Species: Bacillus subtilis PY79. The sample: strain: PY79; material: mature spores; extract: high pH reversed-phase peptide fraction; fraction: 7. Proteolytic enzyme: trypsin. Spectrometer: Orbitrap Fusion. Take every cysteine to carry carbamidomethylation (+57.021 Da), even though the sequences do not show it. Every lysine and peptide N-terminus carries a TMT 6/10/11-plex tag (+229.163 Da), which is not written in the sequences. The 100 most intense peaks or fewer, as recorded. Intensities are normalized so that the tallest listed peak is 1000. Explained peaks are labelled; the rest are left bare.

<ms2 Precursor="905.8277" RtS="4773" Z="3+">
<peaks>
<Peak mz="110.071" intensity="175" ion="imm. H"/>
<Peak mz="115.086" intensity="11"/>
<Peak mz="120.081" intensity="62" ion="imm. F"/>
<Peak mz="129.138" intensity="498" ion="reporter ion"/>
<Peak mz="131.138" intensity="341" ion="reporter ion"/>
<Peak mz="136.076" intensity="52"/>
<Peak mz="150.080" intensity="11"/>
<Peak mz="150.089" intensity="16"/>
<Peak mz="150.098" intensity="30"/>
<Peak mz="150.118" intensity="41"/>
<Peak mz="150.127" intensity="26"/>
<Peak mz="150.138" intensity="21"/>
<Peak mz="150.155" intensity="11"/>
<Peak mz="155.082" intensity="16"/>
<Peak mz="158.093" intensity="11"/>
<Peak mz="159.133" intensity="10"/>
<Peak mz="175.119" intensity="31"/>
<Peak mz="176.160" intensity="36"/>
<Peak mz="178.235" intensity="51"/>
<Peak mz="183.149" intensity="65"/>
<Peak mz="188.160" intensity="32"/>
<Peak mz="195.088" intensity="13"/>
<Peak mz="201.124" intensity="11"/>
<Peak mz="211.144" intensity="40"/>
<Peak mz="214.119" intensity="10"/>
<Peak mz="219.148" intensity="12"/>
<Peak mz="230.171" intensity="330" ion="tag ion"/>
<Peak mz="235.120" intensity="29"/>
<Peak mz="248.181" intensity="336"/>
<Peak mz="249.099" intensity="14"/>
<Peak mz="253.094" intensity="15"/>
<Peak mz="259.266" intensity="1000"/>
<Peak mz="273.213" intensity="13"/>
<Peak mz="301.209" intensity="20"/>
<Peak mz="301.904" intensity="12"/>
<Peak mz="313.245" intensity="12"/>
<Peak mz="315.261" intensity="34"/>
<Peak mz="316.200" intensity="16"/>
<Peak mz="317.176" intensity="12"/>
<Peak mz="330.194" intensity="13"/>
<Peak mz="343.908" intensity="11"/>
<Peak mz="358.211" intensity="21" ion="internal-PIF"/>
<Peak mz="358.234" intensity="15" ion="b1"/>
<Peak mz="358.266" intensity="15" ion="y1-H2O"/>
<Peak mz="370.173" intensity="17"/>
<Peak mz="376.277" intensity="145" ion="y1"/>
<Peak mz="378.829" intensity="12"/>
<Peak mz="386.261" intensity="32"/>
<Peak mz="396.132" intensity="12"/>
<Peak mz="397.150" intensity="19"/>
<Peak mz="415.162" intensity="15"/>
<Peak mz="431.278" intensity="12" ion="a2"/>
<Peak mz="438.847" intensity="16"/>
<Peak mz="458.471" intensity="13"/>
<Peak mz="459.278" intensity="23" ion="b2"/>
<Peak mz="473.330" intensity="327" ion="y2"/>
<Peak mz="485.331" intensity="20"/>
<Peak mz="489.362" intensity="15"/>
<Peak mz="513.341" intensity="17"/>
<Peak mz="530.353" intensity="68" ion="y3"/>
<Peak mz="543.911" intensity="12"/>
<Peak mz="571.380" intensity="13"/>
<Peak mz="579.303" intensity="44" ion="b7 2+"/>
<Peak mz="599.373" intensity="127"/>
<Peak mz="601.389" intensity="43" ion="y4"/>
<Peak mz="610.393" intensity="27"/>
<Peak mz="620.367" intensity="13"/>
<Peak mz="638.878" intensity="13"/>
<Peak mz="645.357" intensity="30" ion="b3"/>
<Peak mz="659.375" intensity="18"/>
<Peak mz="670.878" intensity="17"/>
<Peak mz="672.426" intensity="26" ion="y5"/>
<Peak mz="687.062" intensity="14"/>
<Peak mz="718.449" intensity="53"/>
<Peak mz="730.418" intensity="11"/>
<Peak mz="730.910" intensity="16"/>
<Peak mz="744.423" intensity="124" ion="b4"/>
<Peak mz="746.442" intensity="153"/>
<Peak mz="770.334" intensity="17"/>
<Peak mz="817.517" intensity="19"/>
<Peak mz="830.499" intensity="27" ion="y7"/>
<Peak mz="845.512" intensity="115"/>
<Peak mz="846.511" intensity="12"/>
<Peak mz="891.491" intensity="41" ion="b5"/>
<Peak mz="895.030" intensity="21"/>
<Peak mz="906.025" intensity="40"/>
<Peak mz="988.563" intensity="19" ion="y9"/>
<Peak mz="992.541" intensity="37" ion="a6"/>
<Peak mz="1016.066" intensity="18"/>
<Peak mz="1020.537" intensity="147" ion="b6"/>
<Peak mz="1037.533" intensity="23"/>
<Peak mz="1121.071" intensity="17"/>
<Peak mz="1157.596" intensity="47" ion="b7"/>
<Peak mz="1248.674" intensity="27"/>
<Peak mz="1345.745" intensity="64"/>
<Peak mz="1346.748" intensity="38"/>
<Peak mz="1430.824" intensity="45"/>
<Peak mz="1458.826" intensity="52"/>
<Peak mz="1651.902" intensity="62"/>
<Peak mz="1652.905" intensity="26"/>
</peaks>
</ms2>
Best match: QTWVFEHPIFVNSAGTAAGPK
Posterior probability: 99%
Other contenders: none in contention
Modified residues: only the fixed ones | Molecular formula: C121[13C]8H193N29[15N]2O33 | Monoisotopic mass: 2714.4586 Da | Matched intensity: 44% | Backbone bonds with an ion: 14 of 20 | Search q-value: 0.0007 | Species: Bacillus subtilis